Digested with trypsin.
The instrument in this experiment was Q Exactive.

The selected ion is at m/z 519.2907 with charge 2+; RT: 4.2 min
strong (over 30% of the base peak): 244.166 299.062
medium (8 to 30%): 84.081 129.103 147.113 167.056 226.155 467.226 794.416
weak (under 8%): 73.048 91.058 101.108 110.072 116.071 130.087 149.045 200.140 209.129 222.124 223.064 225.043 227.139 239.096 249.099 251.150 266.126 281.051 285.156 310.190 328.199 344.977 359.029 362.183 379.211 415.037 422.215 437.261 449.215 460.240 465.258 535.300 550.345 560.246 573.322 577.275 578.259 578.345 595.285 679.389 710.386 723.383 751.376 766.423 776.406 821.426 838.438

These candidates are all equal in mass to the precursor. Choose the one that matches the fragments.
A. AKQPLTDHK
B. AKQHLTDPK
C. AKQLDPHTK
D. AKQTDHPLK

Answer: B
Matched b and y ions per candidate: 5 for A, 12 for B, 5 for C and 5 for D.

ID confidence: very strong, 99%
Labelled peaks: 84.08 imm K-NH3, 101.11 imm K, 110.07 imm H, 129.10 y1-H2O, 130.09 y1-NH3, 147.11 y1, 200.14 b2, 226.16 y2-H2O, 227.14 y2-NH3, 244.17 y2, 251.15 internal HL, 266.13 internal QH, 310.19 b3-H2O, 328.20 b3, 379.21 internal QHL, 437.26 a4, 460.24 y4, 465.26 b4, 467.23 internal HLTD, 550.35 a5, 573.32 y5, 578.35 b5, 679.39 b6, 710.39 y6, 766.42 a7, 776.41 b7-H2O, 794.42 b7, 838.44 y7